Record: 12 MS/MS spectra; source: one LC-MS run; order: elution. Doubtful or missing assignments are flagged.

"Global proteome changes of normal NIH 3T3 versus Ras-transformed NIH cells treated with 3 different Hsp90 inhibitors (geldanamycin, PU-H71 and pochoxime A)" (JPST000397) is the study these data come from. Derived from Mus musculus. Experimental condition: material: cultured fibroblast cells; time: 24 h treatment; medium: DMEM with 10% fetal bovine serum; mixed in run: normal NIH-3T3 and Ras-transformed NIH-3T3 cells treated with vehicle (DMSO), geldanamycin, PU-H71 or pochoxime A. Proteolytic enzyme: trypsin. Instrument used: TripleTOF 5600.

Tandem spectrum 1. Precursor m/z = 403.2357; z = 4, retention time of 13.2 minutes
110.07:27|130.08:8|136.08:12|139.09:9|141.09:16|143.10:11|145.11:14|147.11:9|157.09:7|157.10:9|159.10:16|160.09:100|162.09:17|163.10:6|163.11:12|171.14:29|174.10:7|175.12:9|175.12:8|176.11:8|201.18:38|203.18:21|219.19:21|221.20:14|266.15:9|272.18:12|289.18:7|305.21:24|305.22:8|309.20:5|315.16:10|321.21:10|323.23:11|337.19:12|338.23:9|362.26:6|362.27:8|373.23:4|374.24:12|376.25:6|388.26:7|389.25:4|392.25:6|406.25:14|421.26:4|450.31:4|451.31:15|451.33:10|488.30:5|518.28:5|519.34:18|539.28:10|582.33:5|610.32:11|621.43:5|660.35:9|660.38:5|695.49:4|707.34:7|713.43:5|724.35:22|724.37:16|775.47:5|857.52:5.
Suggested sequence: (itraq8)-SM(ox)ANPPAAVK(itraq8)
Match confidence: 0.90
Other possibilities: nothing close
Ion assignments:
  451.31 y1+
  621.43 y3+
  392.25 b1+
  539.28 b2+
  610.32 b3+
  724.35 b4+
  707.34 b4-NH3+
  582.33 a3+
  305.21 tag ion

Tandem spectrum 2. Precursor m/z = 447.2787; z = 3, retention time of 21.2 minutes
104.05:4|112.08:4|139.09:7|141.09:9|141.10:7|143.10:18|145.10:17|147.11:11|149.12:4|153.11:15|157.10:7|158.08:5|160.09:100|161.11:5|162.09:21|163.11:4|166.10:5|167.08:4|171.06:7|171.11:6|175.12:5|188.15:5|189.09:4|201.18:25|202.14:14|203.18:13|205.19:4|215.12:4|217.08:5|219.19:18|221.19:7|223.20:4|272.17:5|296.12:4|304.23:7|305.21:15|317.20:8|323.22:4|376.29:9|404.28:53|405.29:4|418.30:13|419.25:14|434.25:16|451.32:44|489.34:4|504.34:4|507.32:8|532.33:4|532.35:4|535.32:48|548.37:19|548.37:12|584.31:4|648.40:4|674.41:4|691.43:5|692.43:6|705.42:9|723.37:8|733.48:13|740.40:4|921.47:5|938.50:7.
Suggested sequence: (itraq8)-VMIGSPK(itraq8)
Match confidence: 0.99
Other possibilities: nothing close
Ion assignments:
  451.32 y1+
  548.37 y2+
  692.43 y4+
  404.28 b1+
  535.32 b2+
  648.40 b3+
  705.42 b4+
  674.41 y4-H2O+
  376.29 a1+
  507.32 a2+
  104.05 immonium M
  305.21 tag ion

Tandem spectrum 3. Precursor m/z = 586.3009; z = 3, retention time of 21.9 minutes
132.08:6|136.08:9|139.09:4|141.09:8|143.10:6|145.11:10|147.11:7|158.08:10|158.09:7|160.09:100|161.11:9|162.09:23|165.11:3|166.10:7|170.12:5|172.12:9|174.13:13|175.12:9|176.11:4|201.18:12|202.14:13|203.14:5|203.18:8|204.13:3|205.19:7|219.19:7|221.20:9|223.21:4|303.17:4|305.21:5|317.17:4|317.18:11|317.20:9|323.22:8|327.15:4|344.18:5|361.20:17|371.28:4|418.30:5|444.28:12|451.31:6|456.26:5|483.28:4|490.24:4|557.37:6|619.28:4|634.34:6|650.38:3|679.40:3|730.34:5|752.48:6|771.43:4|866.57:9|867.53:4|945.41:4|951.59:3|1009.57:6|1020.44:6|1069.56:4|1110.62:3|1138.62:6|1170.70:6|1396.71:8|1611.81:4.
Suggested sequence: (itraq8)-RLYGTNEEEWR
Match confidence: 0.99
Other possibilities: nothing close
Ion assignments:
  175.12 y1+
  361.20 y2+
  490.24 y3+
  619.28 y4+
  1020.44 y8+
  1009.57 b6+
  1138.62 b7+
  634.34 b8++
  1396.71 b9+
  344.18 y2-NH3+
  945.41 y7-H2O+
  557.37 b2-NH3+
  136.08 immonium Y
  305.21 tag ion

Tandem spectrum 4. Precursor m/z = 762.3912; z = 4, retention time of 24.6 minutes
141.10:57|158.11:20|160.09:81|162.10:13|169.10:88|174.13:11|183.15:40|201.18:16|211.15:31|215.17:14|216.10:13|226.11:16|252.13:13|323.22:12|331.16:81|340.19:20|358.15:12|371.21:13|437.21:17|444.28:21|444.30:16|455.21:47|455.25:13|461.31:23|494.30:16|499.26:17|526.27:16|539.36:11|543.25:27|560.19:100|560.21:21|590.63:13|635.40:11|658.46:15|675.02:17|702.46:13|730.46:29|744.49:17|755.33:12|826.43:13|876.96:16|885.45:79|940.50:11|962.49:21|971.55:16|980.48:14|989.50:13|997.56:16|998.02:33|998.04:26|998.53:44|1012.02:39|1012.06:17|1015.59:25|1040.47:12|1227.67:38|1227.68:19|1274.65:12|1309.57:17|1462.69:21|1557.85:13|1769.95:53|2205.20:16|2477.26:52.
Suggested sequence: (itraq8)-RPTAPSTPDSSRPDPGVPLEDAPAPAGS
Match confidence: 0.90
Other possibilities: nothing close
Ion assignments:
  331.16 y4+
  499.26 y6+
  461.31 b1+
  730.46 b4+
  1015.59 b7+
  1227.67 b9+
  1557.85 b12+
  885.45 b14++
  590.63 b14+++
  962.49 b16++
  1012.02 b17++
  675.02 b17+++
  2477.26 b21+
  826.43 b21+++
  1274.65 b22++
  216.10 y3-H2O+
  997.56 b7-H2O+
  876.96 b14-NH3++
  702.46 a4+
  340.19 int(PLE)
  455.21 int(PLED)
  543.25 int(PDSSR)

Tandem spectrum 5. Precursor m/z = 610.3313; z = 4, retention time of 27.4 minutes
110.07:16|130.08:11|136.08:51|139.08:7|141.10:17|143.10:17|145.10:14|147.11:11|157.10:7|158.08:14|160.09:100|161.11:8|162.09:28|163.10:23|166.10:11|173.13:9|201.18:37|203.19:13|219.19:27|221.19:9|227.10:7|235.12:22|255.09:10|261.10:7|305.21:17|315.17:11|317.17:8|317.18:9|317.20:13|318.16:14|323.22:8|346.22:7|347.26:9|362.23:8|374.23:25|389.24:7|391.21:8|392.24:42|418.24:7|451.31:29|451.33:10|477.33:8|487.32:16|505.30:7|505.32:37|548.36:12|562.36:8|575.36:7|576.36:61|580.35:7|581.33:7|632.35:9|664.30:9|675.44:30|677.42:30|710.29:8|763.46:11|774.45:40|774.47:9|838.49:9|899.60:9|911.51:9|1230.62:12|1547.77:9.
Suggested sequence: (itraq8)-SIAVYYDNPHTVPPEK(itraq8)
Match confidence: 0.99
Other possibilities: nothing close
Ion assignments:
  451.31 y1+
  580.35 y2+
  677.42 y3+
  774.47 y4+
  392.24 b1+
  505.32 b2+
  576.36 b3+
  675.44 b4+
  838.49 b5+
  1230.62 b8+
  562.36 y2-H2O+
  487.32 b2-H2O+
  1547.77 b11-H2O+
  477.33 a2+
  548.36 a3+
  110.07 immonium H
  136.08 immonium Y
  305.21 tag ion

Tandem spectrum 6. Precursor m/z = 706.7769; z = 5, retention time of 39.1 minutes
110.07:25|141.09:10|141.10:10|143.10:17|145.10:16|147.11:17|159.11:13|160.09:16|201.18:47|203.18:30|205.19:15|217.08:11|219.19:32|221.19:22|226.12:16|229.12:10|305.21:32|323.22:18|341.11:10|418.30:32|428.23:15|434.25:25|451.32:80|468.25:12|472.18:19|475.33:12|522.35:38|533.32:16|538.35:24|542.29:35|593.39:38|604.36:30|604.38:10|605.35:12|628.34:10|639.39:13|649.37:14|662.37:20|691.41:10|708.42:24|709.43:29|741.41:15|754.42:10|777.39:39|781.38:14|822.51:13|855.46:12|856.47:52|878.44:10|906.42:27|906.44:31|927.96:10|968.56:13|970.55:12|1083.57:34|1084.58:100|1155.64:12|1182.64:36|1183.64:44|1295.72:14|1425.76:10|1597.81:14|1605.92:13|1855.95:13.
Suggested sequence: (itraq8)-EVEDELGPK(itraq8)PQLEMVTEAATDTSK(itraq8)
Match confidence: 0.90
Other possibilities: nothing close
Ion assignments:
  451.32 y1+
  538.35 y2+
  639.39 y3+
  754.42 y4+
  855.46 y5+
  533.32 b2+
  662.37 b3+
  777.39 b4+
  906.44 b5+
  1605.92 b9+
  1425.76 y21-H2O++
  878.44 a5+
  305.21 tag ion

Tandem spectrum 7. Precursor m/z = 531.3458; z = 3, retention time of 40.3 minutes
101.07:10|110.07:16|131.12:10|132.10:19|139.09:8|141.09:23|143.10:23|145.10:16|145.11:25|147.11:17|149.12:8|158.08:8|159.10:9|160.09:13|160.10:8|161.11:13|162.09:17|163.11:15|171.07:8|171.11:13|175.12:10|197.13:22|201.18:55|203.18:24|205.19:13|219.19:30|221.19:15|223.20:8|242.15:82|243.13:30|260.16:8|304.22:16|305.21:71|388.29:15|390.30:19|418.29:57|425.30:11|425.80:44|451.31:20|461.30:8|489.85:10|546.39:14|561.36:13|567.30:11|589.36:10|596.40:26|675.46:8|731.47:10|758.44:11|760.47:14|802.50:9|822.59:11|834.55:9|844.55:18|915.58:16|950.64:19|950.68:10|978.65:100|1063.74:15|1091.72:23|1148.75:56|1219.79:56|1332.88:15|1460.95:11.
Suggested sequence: (itraq8)-LK(itraq8)QIGALQL
Match confidence: 0.99
Other possibilities: nothing close
Ion assignments:
  132.10 y1+
  260.16 y2+
  418.29 b1+
  425.80 b2++
  978.65 b3+
  1091.72 b4+
  1148.75 b5+
  1219.79 b6+
  1332.88 b7+
  1460.95 b8+
  242.15 y2-H2O+
  243.13 y2-NH3+
  390.30 a1+
  822.59 a2+
  950.64 a3+
  1063.74 a4+
  101.07 immonium Q

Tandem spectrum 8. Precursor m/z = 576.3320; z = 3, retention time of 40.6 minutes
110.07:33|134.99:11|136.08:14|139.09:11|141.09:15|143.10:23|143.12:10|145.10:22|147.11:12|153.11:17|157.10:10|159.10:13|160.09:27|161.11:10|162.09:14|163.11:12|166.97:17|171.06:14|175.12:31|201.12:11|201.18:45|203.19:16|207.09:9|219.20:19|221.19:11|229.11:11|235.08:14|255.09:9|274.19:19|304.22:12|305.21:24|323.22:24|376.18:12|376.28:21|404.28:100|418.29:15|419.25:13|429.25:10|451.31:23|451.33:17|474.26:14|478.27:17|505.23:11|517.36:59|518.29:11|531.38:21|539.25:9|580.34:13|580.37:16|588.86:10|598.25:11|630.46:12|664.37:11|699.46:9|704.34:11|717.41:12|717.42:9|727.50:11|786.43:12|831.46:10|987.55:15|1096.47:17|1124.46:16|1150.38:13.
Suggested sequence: (itraq8)-NLRDFLLVYNR
Match confidence: 0.65
Other possibilities: nothing close
Ion assignments:
  175.12 y1+
  664.37 y5+
  419.25 b1+
  588.86 b7++
  786.43 b4-NH3+
  580.34 b7-NH3++
  136.08 immonium Y

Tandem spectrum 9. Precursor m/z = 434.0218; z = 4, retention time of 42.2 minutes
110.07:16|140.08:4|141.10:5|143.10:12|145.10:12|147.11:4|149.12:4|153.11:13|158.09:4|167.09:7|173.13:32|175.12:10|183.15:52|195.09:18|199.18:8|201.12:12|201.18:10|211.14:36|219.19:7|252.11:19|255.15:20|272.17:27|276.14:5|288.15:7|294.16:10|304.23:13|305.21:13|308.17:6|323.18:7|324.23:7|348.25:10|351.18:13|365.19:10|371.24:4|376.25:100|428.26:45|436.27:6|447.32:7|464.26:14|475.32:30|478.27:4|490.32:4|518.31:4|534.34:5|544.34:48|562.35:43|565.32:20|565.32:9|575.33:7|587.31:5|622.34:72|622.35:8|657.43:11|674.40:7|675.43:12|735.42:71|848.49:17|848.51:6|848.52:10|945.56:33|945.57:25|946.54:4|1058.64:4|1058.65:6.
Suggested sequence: (itraq8)-AVSILPLLGHGVPR
Match confidence: 0.99
Other possibilities: nothing close
Ion assignments:
  175.12 y1+
  272.17 y2+
  371.24 y3+
  428.26 y4+
  565.32 y5+
  622.34 y6+
  735.42 y7+
  848.51 y8+
  945.56 y9+
  1058.65 y10+
  376.25 b1+
  475.32 b2+
  562.35 b3+
  675.43 b4+
  158.09 y1-NH3+
  255.15 y2-NH3+
  544.34 b3-H2O+
  657.43 b4-H2O+
  348.25 a1+
  447.32 a2+
  167.09 int(GH-CO)
  173.13 int(SI-CO)
  183.15 int(LP-CO)
  195.09 int(GH)
  201.12 int(SI)
  211.14 int(LP)
  252.11 int(GHG)
  308.17 int(LGH)
  351.18 int(GHGV)
  365.19 int(LGHG)
  518.31 int(PLLGH)
  575.33 int(PLLGHG)
  110.07 immonium H

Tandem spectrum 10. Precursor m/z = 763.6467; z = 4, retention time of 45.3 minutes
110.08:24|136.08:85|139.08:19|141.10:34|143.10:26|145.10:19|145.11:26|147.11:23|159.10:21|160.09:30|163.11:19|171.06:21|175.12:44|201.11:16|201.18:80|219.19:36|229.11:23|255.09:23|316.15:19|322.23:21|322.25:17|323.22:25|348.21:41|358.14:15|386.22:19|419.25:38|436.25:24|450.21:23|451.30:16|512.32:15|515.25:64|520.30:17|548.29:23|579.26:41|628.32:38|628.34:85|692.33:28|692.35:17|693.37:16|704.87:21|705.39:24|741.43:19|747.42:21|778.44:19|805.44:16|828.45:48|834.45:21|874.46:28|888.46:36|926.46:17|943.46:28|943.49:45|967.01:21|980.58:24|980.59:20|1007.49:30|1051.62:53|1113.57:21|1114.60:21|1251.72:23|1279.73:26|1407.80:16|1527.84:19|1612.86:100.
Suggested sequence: (itraq8)-NEK(itraq8)APMEFGYVGIDSILEQM(ox)R
Match confidence: 0.99
Other possibilities: nothing close
Ion assignments:
  175.12 y1+
  450.21 y3+
  579.26 y4+
  692.35 y5+
  1007.49 y8+
  419.25 b1+
  548.29 b2+
  980.59 b3+
  1051.62 b4+
  1279.73 b6+
  1612.86 b9+
  888.46 b10++
  386.22 y3-CH4SO+
  628.34 y5-CH4SO+
  741.43 y6-CH4SO+
  874.46 y7-H2O+
  943.49 y8-CH4SO+
  943.46 y16-H2O++
  520.30 a2+
  358.14 int(PME)
  136.08 immonium Y

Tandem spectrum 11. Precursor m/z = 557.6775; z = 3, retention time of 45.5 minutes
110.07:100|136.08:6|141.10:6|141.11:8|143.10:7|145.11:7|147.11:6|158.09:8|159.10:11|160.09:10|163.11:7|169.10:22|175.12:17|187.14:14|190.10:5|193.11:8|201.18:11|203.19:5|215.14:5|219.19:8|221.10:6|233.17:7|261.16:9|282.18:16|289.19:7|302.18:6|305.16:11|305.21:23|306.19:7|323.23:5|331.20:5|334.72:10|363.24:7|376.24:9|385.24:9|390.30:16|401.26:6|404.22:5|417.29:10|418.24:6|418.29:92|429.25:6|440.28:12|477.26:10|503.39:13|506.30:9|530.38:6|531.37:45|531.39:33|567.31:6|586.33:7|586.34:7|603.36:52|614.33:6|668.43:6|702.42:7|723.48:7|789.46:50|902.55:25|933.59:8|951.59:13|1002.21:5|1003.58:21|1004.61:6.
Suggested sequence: (itraq8)-LLHTISVPALFR
Match confidence: 0.99
Other possibilities: nothing close
Ion assignments:
  175.12 y1+
  506.30 y4+
  603.36 y5+
  702.42 y6+
  789.46 y7+
  902.55 y8+
  1003.58 y9+
  418.29 b1+
  531.37 b2+
  668.43 b3+
  334.72 b3++
  385.24 b4++
  305.16 y2-NH3+
  418.24 y3-NH3+
  586.34 y5-NH3+
  376.24 b4-H2O++
  951.59 b6-H2O+
  390.30 a1+
  503.39 a2+
  261.16 int(LF)
  110.07 immonium H
  305.21 tag ion

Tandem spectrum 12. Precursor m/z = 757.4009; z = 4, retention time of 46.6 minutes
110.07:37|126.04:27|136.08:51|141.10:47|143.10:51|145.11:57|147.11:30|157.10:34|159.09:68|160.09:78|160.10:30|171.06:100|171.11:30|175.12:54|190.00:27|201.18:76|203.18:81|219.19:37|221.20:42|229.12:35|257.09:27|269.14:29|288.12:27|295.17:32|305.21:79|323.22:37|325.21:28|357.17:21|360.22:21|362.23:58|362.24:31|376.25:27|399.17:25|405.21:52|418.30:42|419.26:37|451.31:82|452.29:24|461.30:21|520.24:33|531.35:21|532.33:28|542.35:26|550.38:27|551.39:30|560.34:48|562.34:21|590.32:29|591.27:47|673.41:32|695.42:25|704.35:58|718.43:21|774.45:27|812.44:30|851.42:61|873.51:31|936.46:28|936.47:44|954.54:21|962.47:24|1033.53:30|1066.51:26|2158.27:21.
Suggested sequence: (itraq8)-GPTLTVYK(itraq8)ESFESQFLADTER
Match confidence: 0.99
Other possibilities: nothing close
Ion assignments:
  175.12 y1+
  405.21 y3+
  520.24 y4+
  591.27 y5+
  704.35 y6+
  851.42 y7+
  1066.51 y9+
  362.23 b1+
  560.34 b3+
  673.41 b4+
  774.45 b5+
  962.47 y8-NH3+
  532.33 a3+
  812.44 int(YK(itraq8)ES)
  136.08 immonium Y
  305.21 tag ion